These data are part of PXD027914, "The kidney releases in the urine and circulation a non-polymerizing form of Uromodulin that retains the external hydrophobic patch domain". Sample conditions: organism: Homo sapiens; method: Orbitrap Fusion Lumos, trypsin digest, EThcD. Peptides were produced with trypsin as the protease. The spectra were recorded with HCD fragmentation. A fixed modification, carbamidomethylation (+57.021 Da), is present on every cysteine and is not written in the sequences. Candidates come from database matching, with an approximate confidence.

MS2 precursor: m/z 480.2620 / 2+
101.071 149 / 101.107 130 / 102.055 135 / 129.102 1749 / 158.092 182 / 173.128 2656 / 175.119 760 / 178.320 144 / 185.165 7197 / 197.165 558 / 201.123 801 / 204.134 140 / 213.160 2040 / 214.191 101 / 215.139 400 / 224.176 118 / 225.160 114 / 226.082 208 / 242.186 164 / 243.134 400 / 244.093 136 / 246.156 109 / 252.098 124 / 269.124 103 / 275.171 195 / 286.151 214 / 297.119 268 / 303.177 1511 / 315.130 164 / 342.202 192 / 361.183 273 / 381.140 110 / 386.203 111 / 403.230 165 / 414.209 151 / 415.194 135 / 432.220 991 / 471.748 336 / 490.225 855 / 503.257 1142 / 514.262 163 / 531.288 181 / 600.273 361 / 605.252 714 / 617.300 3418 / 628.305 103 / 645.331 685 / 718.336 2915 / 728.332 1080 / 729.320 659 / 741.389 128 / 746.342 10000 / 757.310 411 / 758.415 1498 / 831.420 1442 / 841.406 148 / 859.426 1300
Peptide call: KILDEGER
Estimated probability: 99%
Molecular formula: C40H70N12O15
Theoretical neutral mass: 958.5084 Da
Error: +1.1 ppm
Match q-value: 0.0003
Precursor neutral mass: 958.509 Da
Stretches of unproven order: G6-E7
Peaks accounted for: 175.119 [y1 +R], 361.183 [y3 +GE], 490.225 [y4 +E], 605.252 [y5 +D], 718.336 [y6 +L], 831.420 [y7 +I], 242.186 [b2 +KI], 158.092 [y1-NH3], 286.151 [y2-H2O], 224.176 [b2-H2O], 225.160 [b2-NH3], 101.107 [a1], 214.191 [a2], 471.748 [precursor-NH3++], 102.055 [imm E]
Probable co-eluting peptide: VIENAEGAR (2+, m/z 479.75): 213.160 [b2], 246.156 [y2], 303.177 [y3], 342.202 [b3], 432.220 [y4], 503.257 [y5], 617.300 [y6], 746.342 [y7], 859.426 [y8]